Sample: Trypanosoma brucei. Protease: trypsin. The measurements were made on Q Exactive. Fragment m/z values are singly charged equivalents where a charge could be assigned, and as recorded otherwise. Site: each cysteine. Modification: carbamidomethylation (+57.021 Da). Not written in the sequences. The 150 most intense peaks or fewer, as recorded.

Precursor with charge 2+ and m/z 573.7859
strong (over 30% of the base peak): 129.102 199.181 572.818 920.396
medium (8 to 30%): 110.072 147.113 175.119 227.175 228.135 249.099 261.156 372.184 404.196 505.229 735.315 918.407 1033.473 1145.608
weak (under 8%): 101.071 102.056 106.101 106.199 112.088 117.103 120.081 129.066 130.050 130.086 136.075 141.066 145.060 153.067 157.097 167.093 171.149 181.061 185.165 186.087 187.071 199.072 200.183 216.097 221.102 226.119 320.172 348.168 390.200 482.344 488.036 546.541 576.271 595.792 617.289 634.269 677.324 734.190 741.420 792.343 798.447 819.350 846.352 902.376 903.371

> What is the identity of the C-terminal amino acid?
K, that is, lysine.

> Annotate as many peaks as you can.
147.113 y1, 261.156 y2, 390.200 y3, 505.229 y4, 634.269 y5, 735.315 y6, 920.396 y8, 1033.473 y9, 227.175 b2, 129.102 y1-H2O, 130.086 y1-NH3, 372.184 y3-H2O, 846.352 y7-NH3, 903.371 y8-NH3, 199.181 a2, 186.087 internal-GQ, 101.071 imm Q, 102.056 imm E, 200.183 a2 iso1

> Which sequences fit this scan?
IIGQTEDENK
Posterior probability: 0.99

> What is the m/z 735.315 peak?
Identity of m/z 735.315: y6 - the last 6 residues (TEDENK), charge 1+.

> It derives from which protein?
69 kDa paraflagellar rod protein (PFRA, P22225), residues 255 to 264; it is shared, with other genes numbering 1.

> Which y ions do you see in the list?
y1, y2, y3, y4, y5, y6, y8 and y9.